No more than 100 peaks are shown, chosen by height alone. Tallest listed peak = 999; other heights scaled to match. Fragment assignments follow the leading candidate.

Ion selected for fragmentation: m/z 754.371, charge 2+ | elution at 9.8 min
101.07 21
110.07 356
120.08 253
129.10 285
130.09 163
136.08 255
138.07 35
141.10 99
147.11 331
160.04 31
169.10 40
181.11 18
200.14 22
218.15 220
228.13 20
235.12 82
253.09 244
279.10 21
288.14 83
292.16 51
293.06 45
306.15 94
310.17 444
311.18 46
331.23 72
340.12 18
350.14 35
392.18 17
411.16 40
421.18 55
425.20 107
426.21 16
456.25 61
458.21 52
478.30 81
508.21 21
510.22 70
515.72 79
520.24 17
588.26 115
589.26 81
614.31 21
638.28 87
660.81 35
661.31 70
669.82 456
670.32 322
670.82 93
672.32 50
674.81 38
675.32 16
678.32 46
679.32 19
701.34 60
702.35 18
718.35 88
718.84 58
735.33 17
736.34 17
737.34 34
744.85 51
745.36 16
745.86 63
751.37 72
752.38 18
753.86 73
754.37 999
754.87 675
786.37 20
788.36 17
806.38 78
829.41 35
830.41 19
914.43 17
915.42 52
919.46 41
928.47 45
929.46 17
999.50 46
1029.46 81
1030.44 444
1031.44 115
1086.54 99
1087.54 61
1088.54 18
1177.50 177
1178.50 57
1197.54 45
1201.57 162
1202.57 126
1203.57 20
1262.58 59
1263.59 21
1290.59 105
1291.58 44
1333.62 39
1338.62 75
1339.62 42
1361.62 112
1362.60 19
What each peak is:
| m/z | ion |
|---|---|
| 147.11 | y1 +K |
| 218.15 | y2 +A |
| 331.23 | y3 +L |
| 478.30 | y4 +F |
| 456.25 | b3 +RLE[Carbamidomethyl] |
| 672.32 | b5 +SE |
| 786.37 | b6 +N |
| 915.42 | b7 +E |
| 458.21 | b7++ |
| 1030.44 | b8 +D |
| 515.72 | b8++ |
| 1177.50 | b9 +F |
| 1290.59 | b10 +L |
| 1361.62 | b11 +A |
| 129.10 | y1-H2O |
| 130.09 | y1-NH3 |
| 200.14 | y2-H2O |
| 1333.62 | y11-H2O |
| 745.36 | p-H2O++ |
| 745.86 | p-NH3++ |
| 754.37 | p++ |
| 120.08 | F immonium |
| 754.87 | p++ iso1 |
| 1031.44 | b8 iso1 |
| 1178.50 | b9 iso1 |
| 1291.58 | b10 iso1 |
Likeliest peptide: RLE[Carbamidomethyl]SENEDFLAK
Reliability: likely, 65%
Alternatives: none
Observed mass: 1506.727 Da

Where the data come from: Species listed for the study: Dictyostelium discoideum and Salmonella enterica subsp. enterica serovar Typhimurium str. 14028S. Sample details: fraction: gel slice 3. Proteolysis: trypsin. Setup: Q Exactive, HCD.